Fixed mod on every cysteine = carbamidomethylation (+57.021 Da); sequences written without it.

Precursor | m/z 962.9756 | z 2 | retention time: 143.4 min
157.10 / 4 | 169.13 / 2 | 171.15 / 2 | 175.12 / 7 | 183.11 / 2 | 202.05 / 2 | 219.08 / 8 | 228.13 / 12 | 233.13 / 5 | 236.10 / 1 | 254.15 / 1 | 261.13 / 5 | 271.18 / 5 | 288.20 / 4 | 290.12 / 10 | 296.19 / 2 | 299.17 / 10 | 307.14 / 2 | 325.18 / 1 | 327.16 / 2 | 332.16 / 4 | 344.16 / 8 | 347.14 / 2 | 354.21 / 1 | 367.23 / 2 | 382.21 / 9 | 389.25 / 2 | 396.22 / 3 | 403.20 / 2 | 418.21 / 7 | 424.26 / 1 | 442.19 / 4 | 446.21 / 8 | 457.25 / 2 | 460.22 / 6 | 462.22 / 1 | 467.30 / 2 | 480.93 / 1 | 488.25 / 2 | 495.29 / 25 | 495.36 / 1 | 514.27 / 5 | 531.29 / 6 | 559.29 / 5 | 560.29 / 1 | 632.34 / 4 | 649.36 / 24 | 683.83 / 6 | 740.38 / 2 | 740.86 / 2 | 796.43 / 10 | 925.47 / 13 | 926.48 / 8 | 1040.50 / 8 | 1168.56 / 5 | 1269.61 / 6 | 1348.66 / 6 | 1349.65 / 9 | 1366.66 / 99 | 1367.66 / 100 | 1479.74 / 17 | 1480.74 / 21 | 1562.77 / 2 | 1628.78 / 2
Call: GVAAM[+15.9949]LPTQDEFPYTIR
Conf.: confident
Other candidates: n/a
Mods: oxidation on M5 | Elemental formula: C86H133N21O27S | Error: -1.8 ppm | Matched intensity: 87% | From protein: Polyribonucleotide nucleotidyltransferase (pnp, Q9HV59) | Position in protein: 411-427 | Protein's organism: Pseudomonas aeruginosa | Observed mass: 1923.937 Da | Residues the ladder does not order: G1-V2, P13-Y14
Labelled peaks: 175.12 -> y1, 288.20 -> y2, 389.25 -> y3, 649.36 -> y5, 796.43 -> y6, 925.47 -> y7, 1040.50 -> y8, 1168.56 -> y9, 1269.61 -> y10, 1366.66 -> y11, 683.83 -> y11++, 1479.74 -> y12, 740.38 -> y12++, 157.10 -> b2, 228.13 -> b3, 299.17 -> b4, 446.21 -> b5, 559.29 -> b6, 271.18 -> y2-NH3, 632.34 -> y5-NH3, 1348.66 -> y11-H2O, 1349.65 -> y11-NH3, 382.21 -> b5-CH4SO, 495.29 -> b6-CH4SO, 418.21 -> a5, 531.29 -> a6, 219.08 -> int(AM[+15.9949]), 233.13 -> int(M[+15.9949]L-CO), 261.13 -> int(M[+15.9949]L), 290.12 -> int(AAM[+15.9949]), 327.16 -> int(PTQ), 332.16 -> int(AM[+15.9949]L), 403.20 -> int(AAM[+15.9949]L), 1367.66 -> y11 13C, 1480.74 -> y12 13C

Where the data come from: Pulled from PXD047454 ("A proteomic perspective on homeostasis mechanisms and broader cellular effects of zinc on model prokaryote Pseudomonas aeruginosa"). Taxonomy: Pseudomonas aeruginosa PAO1. Conditions of this sample: material: cells; medium: M9 minimal medium; time: 16 h (mid-log phase). Proteins were subjected to digestion with trypsin. Source instrument: Q Exactive.